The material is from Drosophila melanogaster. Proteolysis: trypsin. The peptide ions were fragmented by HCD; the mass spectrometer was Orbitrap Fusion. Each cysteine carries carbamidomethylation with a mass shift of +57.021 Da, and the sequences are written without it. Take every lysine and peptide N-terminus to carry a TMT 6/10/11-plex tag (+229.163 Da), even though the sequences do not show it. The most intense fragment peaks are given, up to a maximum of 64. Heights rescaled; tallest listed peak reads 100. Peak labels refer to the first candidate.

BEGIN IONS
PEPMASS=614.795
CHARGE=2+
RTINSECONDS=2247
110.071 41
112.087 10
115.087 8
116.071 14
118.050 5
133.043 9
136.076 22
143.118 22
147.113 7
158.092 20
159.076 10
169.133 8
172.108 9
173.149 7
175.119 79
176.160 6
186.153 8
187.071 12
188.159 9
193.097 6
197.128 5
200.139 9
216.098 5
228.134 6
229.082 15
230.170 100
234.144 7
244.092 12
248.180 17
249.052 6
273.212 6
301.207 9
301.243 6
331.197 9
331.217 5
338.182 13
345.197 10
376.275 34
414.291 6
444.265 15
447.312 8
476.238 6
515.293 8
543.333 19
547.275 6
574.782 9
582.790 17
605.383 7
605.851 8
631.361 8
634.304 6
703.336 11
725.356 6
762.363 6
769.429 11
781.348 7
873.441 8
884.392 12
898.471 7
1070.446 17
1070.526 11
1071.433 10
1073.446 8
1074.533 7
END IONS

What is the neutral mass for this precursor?
Mass (neutral) 1227.575 Da, computed as (m/z − 1.00728) × 2.

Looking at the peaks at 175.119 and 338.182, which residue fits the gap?
The residue mass of tyrosine (Y) is 163.063, which matches the gap of 163.063.

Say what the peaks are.
175.119: y1+ +R; 338.182: y2+ +Y; 884.392: y7+; 345.197: b1+ +D; 476.238: b2+ +M; 547.275: b3+ +A; 634.304: b4+ +S; 762.363: b5+ +Q; 158.092: y1-NH3+; 112.087: imm R-NH3; 136.076: imm Y; 230.170: whole tag

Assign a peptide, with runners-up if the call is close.
1. DMASQEYR	secure, 99%

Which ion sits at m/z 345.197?
m/z 345.197 corresponds to b1+, i.e. the first residue (D), charge 1+.

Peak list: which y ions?
y1, y2 and y7.